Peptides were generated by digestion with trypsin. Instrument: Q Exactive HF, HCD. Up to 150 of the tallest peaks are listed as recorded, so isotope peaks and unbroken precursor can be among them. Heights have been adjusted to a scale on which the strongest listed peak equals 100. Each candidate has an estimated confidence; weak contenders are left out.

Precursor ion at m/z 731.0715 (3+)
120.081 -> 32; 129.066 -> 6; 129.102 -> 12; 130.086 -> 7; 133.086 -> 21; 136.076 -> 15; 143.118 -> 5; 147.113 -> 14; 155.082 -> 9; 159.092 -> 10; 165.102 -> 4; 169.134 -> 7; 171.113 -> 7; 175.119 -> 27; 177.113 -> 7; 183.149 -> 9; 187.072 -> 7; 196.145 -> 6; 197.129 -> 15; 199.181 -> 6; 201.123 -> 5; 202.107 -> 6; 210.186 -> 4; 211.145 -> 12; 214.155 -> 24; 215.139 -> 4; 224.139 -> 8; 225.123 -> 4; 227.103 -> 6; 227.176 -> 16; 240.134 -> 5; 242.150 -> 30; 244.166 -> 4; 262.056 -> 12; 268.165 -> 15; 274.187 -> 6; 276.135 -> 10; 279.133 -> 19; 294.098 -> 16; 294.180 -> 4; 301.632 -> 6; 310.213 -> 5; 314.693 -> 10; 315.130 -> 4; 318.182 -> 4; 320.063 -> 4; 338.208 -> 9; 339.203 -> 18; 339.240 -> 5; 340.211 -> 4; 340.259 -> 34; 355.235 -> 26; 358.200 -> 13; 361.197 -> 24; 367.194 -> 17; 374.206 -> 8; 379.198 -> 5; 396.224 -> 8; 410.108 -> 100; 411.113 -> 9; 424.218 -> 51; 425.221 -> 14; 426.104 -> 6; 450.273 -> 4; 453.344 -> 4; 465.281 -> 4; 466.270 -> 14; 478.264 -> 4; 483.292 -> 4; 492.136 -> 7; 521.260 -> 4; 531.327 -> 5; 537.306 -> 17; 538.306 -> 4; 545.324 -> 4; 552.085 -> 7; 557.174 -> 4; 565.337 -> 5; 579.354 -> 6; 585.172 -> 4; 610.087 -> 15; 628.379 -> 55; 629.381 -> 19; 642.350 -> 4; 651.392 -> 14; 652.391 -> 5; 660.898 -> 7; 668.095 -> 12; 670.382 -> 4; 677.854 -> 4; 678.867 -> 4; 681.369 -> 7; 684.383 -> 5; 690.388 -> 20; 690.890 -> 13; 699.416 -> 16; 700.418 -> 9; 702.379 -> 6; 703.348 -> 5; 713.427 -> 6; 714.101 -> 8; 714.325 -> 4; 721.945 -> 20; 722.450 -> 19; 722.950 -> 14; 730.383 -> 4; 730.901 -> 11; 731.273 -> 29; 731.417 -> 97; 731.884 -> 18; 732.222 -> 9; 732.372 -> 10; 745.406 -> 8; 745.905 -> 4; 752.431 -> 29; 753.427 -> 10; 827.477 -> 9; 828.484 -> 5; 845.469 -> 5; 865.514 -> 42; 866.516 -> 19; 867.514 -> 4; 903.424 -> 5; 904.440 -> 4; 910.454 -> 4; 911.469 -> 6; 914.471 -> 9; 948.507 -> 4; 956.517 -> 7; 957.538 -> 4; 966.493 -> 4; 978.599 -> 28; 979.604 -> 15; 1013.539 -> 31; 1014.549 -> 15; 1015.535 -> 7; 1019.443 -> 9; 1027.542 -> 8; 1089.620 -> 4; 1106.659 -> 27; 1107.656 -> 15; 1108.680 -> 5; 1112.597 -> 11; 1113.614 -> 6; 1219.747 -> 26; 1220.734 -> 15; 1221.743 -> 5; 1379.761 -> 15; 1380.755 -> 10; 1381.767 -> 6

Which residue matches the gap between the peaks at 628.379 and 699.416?
Taking the difference yields 71.037, in agreement with alanine (A), residue mass 71.037.

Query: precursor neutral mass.
2190.193 Da [(m/z − 1.00728) × 3].

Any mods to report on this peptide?
Yes: cyclisation to pyroglutamate on the N-terminus.

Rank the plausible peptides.
1. [Gln->pyro-Glu]-QGVVGLFQPGLVGEQAPGLSVR [99%]

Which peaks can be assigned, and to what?
175.119 y1+, 274.187 y2+, 531.327 y5+, 628.379 y6+, 314.693 y6++, 699.416 y7+, 827.477 y8+, 956.517 y9+, 1013.539 y10+, 1112.597 y11+, 1379.761 y14+, 690.388 y14++, 367.194 b4+, 424.218 b5+, 537.306 b6+, 684.383 b7+, 966.493 b10+, 745.406 y15-H2O++, 948.507 b10-H2O+, 240.134 a3+, 339.203 a4+, 396.224 a5+, 268.165 internal-PGL, 315.130 internal-GEQ, 318.182 internal-GLF, 120.081 Imm-F, 425.221 b5+ M+1, 538.306 b6+ M+1, 629.381 y6+ M+1, 690.890 y14++ M+1, 700.418 y7+ M+1, 745.905 y15-H2O++ M+1, 828.484 y8+ M+1, 1014.549 y10+ M+1, 1380.755 y14+ M+1, 1381.767 y14+ M+2

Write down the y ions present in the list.
y1, y2, y5, y6, y7, y8, y9, y10, y11 and y14.